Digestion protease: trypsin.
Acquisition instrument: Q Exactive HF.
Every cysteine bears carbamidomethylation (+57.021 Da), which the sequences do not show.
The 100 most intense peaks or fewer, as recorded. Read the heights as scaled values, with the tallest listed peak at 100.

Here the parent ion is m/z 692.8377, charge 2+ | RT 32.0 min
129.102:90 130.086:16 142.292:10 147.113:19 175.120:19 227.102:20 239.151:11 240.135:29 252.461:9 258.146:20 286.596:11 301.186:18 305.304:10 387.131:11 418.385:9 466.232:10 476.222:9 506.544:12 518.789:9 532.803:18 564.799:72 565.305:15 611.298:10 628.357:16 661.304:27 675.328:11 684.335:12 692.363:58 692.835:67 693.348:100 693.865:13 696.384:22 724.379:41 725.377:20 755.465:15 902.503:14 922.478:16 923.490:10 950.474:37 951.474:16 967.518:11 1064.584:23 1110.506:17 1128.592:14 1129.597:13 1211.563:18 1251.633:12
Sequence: FRGYSLPECQK
Est. probability: 99%
PTMs: only the fixed ones
Formula: C61H93N17O18S
Precursor error: +0.2 ppm
Intensity explained: 43%
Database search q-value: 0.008
Observed mass: 1383.661 Da
Peak identities: 129.10 -> y1-18; 130.09 -> y1-17; 147.11 -> y1; 258.15 -> y2-17; 387.13 -> PEC internal; 611.30 -> b5; 661.30 -> y5; 684.34 -> precursor-17^2; 692.84 -> precursor^2; 696.38 -> a6; 724.38 -> b6; 725.38 -> b6 isotope; 922.48 -> a8; 923.49 -> a8 isotope; 950.47 -> b8; 951.47 -> b8 isotope; 1110.51 -> b9